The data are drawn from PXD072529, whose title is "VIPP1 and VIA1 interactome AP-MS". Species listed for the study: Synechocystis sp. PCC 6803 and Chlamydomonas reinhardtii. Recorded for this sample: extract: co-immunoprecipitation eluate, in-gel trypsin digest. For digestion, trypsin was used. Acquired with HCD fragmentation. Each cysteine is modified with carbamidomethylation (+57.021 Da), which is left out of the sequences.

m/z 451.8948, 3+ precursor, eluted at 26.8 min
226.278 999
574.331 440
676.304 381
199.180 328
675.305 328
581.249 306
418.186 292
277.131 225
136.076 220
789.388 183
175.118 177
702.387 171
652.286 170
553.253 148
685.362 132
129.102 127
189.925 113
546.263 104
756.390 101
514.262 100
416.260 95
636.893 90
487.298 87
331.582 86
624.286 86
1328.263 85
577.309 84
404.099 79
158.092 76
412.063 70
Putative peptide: RTCYAQSAQIR
ID confidence: 0.99
Formula: C55H92N20O18S
Monoisotopic mass: 1352.6619 Da
Matched intensity: 39%
Bonds covered: 7 of 10
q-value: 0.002
Measured neutral mass: 1352.663 Da
Stretches of unproven order: R1-C3, Q9-I10
Assignments: 175.118: y1; 416.260: y3; 487.298: y4; 574.331: y5; 702.387: y6; 418.186: b3; 581.249: b4; 652.286: b5; 158.092: y1-NH3; 685.362: y6-NH3; 553.253: a4; 136.076: imm(Y)